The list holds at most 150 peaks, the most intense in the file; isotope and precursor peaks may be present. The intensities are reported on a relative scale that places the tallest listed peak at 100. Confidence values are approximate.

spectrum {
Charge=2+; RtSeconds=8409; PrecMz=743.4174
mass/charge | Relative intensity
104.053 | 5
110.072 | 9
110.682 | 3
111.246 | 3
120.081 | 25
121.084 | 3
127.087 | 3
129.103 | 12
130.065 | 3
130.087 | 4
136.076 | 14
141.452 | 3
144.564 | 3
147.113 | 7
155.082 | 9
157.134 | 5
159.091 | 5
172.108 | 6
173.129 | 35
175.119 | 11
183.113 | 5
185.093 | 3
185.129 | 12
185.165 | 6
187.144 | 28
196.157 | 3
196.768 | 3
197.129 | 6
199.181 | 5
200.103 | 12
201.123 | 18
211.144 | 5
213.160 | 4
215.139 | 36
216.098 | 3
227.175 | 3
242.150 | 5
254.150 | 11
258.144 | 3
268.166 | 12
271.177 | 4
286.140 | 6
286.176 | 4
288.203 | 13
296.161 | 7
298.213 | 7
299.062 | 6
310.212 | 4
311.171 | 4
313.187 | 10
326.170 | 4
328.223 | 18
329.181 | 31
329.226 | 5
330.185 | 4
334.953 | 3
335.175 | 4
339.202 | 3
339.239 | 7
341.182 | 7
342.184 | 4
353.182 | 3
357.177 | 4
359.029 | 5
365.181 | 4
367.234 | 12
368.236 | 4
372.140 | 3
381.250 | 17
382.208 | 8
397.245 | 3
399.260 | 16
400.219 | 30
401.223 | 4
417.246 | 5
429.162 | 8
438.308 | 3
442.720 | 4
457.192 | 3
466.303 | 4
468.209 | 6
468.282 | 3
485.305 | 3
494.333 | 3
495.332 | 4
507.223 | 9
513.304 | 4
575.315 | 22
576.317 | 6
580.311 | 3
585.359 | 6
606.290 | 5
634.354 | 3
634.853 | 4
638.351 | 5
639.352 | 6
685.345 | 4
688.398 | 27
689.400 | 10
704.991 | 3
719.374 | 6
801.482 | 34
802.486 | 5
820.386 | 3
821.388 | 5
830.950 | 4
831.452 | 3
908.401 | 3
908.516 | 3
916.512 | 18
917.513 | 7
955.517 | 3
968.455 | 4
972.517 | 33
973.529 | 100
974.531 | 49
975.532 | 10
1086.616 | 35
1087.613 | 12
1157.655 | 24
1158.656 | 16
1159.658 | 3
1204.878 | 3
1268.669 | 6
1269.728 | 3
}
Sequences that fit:
1. SLQALGDIISAELR - 0.99
Modified residues: none; Formula: C64H112N18O22; Calculated mass: 1484.8199 Da; Backbone bonds with an ion: 11 of 13; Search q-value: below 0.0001; Species: Dicentrarchus labrax
Annotation: internal-AL-CO = 157.13, internal-QA-CO = 172.11, a2 = 173.13, y1 = 175.12, b2-H2O = 183.11, internal-AL = 185.13, internal-II-CO = 199.18, internal-QA = 200.10, b2 = 201.12, internal-II = 227.18, internal-LQ = 242.15, y2-NH3 = 271.18, internal-LGD = 286.14, y2 = 288.20, b3-H2O = 311.17, internal-LQA = 313.19, b3 = 329.18, b3 isotope = 330.19, internal-ALGD = 357.18, b4-H2O = 382.21, b4 = 400.22, b4 isotope = 401.22, y3 = 417.25, a5 = 485.31, b5 = 513.30, y5 = 575.32, y5 isotope = 576.32, y12-H2O 2+ = 634.35, y12-H2O 2+ isotope = 634.85, b7 = 685.35, y6 = 688.40, y6 isotope = 689.40, y7 = 801.48, y7 isotope = 802.49, y8 = 916.51, y8 isotope = 917.51, y9-H2O = 955.52, y9 = 973.53, y9 isotope = 974.53, y9 2nd isotope = 975.53, y10 = 1086.62, y10 isotope = 1087.61, y11 = 1157.66, y11 isotope = 1158.66, y11 2nd isotope = 1159.66

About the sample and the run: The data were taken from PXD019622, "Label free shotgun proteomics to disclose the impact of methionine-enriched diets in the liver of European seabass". Organism: Dicentrarchus labrax. Proteolytic enzyme: trypsin. Instrument = Q Exactive.